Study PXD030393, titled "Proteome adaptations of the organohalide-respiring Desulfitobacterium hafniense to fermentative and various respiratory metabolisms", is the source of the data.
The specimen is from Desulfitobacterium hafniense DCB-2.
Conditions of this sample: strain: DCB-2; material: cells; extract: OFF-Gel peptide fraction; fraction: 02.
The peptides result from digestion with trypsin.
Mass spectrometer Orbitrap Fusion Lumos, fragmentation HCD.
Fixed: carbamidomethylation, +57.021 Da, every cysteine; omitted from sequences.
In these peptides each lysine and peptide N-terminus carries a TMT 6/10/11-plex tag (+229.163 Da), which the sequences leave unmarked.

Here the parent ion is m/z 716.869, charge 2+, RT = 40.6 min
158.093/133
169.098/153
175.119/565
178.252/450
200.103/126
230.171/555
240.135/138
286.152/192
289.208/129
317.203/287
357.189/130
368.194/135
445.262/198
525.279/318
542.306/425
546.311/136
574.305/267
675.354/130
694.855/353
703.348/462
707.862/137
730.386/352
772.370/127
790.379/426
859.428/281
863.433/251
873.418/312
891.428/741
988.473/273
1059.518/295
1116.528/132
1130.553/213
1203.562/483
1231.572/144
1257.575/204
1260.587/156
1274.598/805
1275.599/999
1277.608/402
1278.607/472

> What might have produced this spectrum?
#1 SQEESTPAAQR (confidence 0.99)

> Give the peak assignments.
[(158.09, "y1-NH3"), (169.10, "PA internal"), (175.12, "y1"), (200.10, "AQ internal"), (230.17, "cleaved tag"), (240.14, "PAA internal"), (286.15, "y2-NH3"), (289.21, "a1"), (317.20, "b1"), (357.19, "y3-NH3"), (368.19, "PAAQ internal"), (445.26, "b2"), (525.28, "y5-NH3"), (542.31, "y5"), (546.31, "a3"), (574.31, "b3"), (675.35, "a4"), (703.35, "b4"), (707.86, "prec-H2O++"), (730.39, "y7"), (772.37, "b5-H2O"), (790.38, "b5"), (859.43, "y8"), (863.43, "a6"), (873.42, "b6-H2O"), (891.43, "b6"), (988.47, "b7"), (1059.52, "b8"), (1116.53, "y10"), (1130.55, "b9")]

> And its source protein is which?
Ribosomal protein uS12 methylthiotransferase RimO (rimO, Q24W37), residues 339 to 349.

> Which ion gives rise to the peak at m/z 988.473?
Peak at m/z 988.473, assigned b7: the first 7 residues (SQEESTP), charge 1+.

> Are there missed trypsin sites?
It has none.

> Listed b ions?
b1, b2, b3, b4, b5, b6, b7, b8 and b9.